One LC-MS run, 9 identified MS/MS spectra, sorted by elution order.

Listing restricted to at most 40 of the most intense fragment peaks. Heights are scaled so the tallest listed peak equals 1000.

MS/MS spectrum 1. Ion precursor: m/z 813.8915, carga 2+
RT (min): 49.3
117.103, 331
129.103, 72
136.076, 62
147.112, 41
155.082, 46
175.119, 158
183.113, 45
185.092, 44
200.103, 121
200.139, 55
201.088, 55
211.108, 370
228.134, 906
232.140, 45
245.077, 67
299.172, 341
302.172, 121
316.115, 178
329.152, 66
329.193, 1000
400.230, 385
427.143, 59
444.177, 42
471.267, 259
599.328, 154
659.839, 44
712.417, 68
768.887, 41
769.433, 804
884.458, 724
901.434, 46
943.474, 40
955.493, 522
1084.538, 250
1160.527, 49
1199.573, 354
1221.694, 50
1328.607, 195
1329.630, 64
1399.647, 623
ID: VQAEDEAN[Deamidated]GLQAAPGR [secure]
Modified residues: deamidation on N8
Share of listed intensity explained: 86%
From protein: CAP-Gly domain-containing linker protein 1 (Clip1, Q922J3)
Residues the ladder does not order: V1-Q2
What each peak is: 155.082 = PG internal; 175.119 = y1; 200.103 = QA internal; 200.139 = a2; 201.088 = AE internal; 211.108 = b2-NH3; 228.134 = b2; 232.140 = y2; 245.077 = ED internal; 299.172 = b3; 316.115 = AED internal; 329.193 = y3; 400.230 = y4; 471.267 = y5; 599.328 = y6; 712.417 = y7; 769.433 = y8; 884.458 = y9; 955.493 = y10; 1084.538 = y11; 1199.573 = y12; 1328.607 = y13; 1399.647 = y14

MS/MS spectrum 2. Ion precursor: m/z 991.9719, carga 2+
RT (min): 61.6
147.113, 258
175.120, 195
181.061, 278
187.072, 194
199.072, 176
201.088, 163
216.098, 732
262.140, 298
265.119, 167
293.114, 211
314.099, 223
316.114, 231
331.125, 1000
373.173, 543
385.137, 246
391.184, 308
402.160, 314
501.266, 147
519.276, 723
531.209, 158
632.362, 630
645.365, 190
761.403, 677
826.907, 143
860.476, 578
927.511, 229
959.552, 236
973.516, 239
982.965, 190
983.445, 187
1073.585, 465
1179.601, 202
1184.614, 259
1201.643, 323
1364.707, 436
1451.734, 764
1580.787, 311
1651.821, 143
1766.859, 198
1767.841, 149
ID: SQDAESYQNVVELKEDK isolated at M+1 [secure]
Modified residues: none
Share of listed intensity explained: 83%
From protein: Paternally-expressed gene 3 protein (Peg3, Q3URU2)
Residues the ladder does not order: S1-Q2
What each peak is: 147.113 = y1; 187.072 = DA internal; 199.072 = b2-NH3; 201.088 = AE internal; 216.098 = b2; 262.140 = y2; 314.099 = b3-NH3; 316.114 = DAE internal; 331.125 = b3; 373.173 = y3-H2O; 385.137 = b4-NH3; 391.184 = y3; 402.160 = b4; 501.266 = y4-H2O; 519.276 = y4; 531.209 = b5; 632.362 = y5; 761.403 = y6; 860.476 = y7; 959.552 = y8; 982.965 = prec-NH3²⁺; 1073.585 = y9; 1184.614 = y10-NH3; 1201.643 = y10; 1364.707 = y11; 1451.734 = y12; 1580.787 = y13; 1651.821 = y14; 1766.859 = y15

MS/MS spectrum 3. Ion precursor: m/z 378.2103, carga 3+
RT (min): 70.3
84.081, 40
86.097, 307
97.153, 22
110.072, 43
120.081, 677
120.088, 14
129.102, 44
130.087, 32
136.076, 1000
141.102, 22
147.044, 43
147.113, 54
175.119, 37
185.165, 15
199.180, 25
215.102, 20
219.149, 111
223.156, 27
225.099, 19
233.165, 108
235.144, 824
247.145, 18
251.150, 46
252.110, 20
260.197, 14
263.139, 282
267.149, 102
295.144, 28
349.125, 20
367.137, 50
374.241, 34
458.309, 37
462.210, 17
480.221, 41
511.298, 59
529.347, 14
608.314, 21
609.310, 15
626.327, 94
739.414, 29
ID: VFFIN[Deamidated]HNIK [secure]
Modified residues: deamidation on N5
Share of listed intensity explained: 37%
From protein: E3 ubiquitin-protein ligase NEDD4 (Nedd4, P46935)
Residues the ladder does not order: V1-F2
What each peak is: 84.081 = immonium K-NH3; 86.097 = immonium L/I; 110.072 = immonium H; 120.081 = immonium F; 129.102 = y1-H2O; 130.087 = y1-NH3; 147.113 = y1; 219.149 = a2; 247.145 = b2; 260.197 = y2; 367.137 = N[Deamidated]HN internal; 374.241 = y3; 480.221 = IN[Deamidated]HN internal; 511.298 = y4; 626.327 = y5; 739.414 = y6

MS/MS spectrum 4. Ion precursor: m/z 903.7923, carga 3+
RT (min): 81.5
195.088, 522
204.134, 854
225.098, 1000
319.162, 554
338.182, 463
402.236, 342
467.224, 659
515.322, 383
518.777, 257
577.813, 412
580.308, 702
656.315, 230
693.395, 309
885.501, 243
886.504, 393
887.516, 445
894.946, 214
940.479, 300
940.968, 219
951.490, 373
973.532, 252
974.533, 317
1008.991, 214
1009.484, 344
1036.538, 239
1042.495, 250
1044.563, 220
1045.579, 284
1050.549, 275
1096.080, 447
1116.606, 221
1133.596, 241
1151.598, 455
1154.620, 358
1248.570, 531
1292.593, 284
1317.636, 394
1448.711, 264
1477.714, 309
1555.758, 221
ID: SHIEIIHGYATFADGPRPTVEVN[Deamidated]GK [probable]
Modified residues: deamidation on N23
Share of listed intensity explained: 46%
From protein: Glutathione reductase, mitochondrial (Gsr, P47791)
Residues the ladder does not order: S1-H2, H7-Y9, A10-D14, G15-V22, G24-K25
What each peak is: 195.088 = HG internal; 204.134 = y2; 225.098 = b2; 319.162 = y3; 338.182 = b3; 467.224 = b4; 577.813 = y11²⁺; 580.308 = b5; 693.395 = b6; 1008.991 = y19²⁺; 1009.484 = y19²⁺+i; 1050.549 = b9; 1154.620 = y11; 1555.758 = b14

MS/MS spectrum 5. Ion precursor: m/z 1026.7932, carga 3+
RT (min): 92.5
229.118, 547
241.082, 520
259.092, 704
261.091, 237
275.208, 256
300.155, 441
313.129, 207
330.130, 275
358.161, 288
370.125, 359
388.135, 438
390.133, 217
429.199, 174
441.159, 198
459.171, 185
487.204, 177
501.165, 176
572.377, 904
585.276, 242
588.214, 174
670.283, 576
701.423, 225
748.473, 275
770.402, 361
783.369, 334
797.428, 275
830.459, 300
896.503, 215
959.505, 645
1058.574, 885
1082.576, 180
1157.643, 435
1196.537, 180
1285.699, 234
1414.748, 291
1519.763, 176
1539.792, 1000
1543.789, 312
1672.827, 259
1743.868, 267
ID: AEVEEEMEEEEAEEEQVVEEEPTVKK isolated at M+1 [secure]
Modified residues: none
Share of listed intensity explained: 53%
From protein: Nucleolar protein 58 (Nop58, Q6DFW4)
Residues the ladder does not order: A1-V3, E5-E11, P22-V24
What each peak is: 275.208 = y2; 300.155 = b3; 330.130 = EEA internal; 358.161 = EVE internal; 370.125 = EEE-H2O internal; 388.135 = EEE internal; 390.133 = EEM internal; 429.199 = b4; 459.171 = EEEA internal; 487.204 = EVEE internal; 572.377 = y5; 701.423 = y6; 830.459 = y7; 959.505 = y8; 1058.574 = y9; 1157.643 = y10; 1285.699 = y11; 1414.748 = y12; 1543.789 = y13; 1672.827 = y14; 1743.868 = y15

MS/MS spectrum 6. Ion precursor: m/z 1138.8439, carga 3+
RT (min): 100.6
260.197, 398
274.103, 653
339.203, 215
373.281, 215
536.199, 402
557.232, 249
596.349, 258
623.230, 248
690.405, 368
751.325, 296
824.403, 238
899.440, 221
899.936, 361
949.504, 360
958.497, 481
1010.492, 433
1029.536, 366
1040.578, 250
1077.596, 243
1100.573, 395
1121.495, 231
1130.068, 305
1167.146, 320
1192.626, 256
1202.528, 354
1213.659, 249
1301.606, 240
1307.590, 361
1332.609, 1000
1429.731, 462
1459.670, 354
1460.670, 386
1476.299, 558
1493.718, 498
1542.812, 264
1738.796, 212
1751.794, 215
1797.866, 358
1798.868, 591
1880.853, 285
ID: TGDFDSKPSWADQVEEEGEDDKC[Carbamidomethyl]VTSELLK [probable]
Modified residues: carbamidomethylation on C23
Share of listed intensity explained: 42%
From protein: Eukaryotic translation initiation factor 3 subunit G (Eif3g, Q9Z1D1)
Peptide ends: one end was not made by the enzyme
Residues the ladder does not order: T1-D3, F4-D5, P8-W10, A11-V14, G18-D20, C23-V24, T25-E27, L29-K30
What each peak is: 260.197 = y2; 274.103 = b3; 373.281 = y3; 536.199 = b5; 557.232 = PSWAD internal; 623.230 = b6; 690.405 = y6; 751.325 = b7; 949.504 = y8; 1077.596 = y9; 1121.495 = b10; 1192.626 = y10; 1332.609 = y23²⁺; 1493.718 = y13; 1751.794 = y15; 1880.853 = y16

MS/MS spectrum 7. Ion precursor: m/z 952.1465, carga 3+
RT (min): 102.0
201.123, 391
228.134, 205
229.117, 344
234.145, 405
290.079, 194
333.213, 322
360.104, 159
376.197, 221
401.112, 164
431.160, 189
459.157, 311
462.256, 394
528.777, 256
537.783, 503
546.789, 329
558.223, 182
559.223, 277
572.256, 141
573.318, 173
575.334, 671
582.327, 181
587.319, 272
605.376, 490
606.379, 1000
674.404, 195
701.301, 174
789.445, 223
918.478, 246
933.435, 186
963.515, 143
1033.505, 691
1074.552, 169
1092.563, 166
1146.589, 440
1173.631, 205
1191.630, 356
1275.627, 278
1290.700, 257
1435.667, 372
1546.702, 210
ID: EVVKHPSVESVVQC[Carbamidomethyl]EIDEDVIEVSK isolated at M+1 [secure]
Modified residues: carbamidomethylation on C14
Share of listed intensity explained: 66%
From protein: Spermidine synthase (Srm, Q64674)
Residues the ladder does not order: E1-V2, V3-S10, S24-K25
What each peak is: 201.123 = a2; 228.134 = VQ internal; 229.117 = b2; 234.145 = y2; 290.079 = C[Carbamidomethyl]E internal; 333.213 = y3; 360.104 = DED internal; 462.256 = y4; 537.783 = b10-H2O²⁺; 546.789 = b10²⁺; 575.334 = y5; 587.319 = b11-H2O²⁺; 674.404 = y6; 789.445 = y7; 918.478 = y8; 1033.505 = y9; 1074.552 = b10-H2O; 1092.563 = b10; 1146.589 = y10; 1173.631 = b11-H2O; 1191.630 = b11; 1275.627 = y11; 1290.700 = b12; 1435.667 = y12; 1546.702 = y13-NH3

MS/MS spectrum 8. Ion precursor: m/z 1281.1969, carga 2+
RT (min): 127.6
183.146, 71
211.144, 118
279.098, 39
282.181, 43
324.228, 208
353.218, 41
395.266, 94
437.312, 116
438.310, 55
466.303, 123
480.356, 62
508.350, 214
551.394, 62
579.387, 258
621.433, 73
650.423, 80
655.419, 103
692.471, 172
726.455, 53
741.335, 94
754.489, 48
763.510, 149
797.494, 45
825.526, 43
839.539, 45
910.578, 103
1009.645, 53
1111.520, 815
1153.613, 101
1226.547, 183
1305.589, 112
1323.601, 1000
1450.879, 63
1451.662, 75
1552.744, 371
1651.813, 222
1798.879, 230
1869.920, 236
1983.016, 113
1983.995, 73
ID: ALAPLLLAFVTKPN[Deamidated]GALETC[Carbamidomethyl]SFAR [secure]
Modified residues: deamidation on N14 and carbamidomethylation on C20
Share of listed intensity explained: 89%
From protein: Ran GTPase-activating protein 1 (Rangap1, P46061)
Residues the ladder does not order: A1-A3, T11-K12, G15-E18, T19-R24
What each peak is: 211.144 = PL internal; 282.181 = LAP internal; 324.228 = PLL internal; 353.218 = b4; 395.266 = LAPL internal; 437.312 = PLLL internal; 438.310 = a5; 466.303 = b5; 508.350 = PLLLA internal; 551.394 = a6; 579.387 = b6; 655.419 = PLLLAF internal; 692.471 = b7; 741.335 = y6; 763.510 = b8; 910.578 = b9; 1009.645 = b10; 1111.520 = y10; 1153.613 = y21²⁺; 1226.547 = y11; 1305.589 = y12-H2O; 1323.601 = y12; 1450.879 = b14; 1552.744 = y14; 1651.813 = y15; 1798.879 = y16; 1869.920 = y17; 1983.016 = y18

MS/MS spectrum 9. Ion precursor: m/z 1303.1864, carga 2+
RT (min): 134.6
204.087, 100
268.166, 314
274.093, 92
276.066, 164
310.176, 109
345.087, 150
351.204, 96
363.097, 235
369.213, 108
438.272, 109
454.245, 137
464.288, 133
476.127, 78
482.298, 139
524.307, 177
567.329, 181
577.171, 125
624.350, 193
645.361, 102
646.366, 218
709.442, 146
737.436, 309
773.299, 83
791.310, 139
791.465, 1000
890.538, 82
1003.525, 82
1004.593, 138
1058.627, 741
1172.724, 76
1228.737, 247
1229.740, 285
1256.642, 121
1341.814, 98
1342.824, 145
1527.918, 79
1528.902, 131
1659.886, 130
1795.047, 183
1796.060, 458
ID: C[Carbamidomethyl]DSMTLTPGLWLGLPAVPAVTLYK isolated at M+2 [probable]
Modified residues: carbamidomethylation on C1
Share of listed intensity explained: 77%
From protein: Pyridoxal-dependent decarboxylase domain-containing protein 1 (Pdxdc1, Q99K01)
Residues the ladder does not order: C1-D2, M4-T7, P8-L10, G13-L14, P15-A16, P18-V20, T21-L22, Y23-K24
What each peak is: 268.166 = PGL internal; 276.066 = b2; 310.176 = y2; 345.087 = b3-H2O; 363.097 = b3; 369.213 = LTPG internal; 454.245 = PGLW internal; 476.127 = b4-H2O; 482.298 = PAVTL internal; 524.307 = y4; 567.329 = PGLWL internal; 577.171 = b5-H2O; 624.350 = PGLWLG internal; 645.361 = PAVTLY internal; 646.366 = PAVTLY internal+i; 791.310 = b7-H2O; 791.465 = y7; 890.538 = y8; 1058.627 = y10; 1228.737 = y12; 1229.740 = y12+i; 1341.814 = y13; 1342.824 = y13+i; 1527.918 = y14; 1795.047 = y17; 1796.060 = y17+i

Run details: Species sampled: Mus musculus. Recorded for this sample: genotype: wild type. Enzyme: trypsin. Fragmentation method: HCD.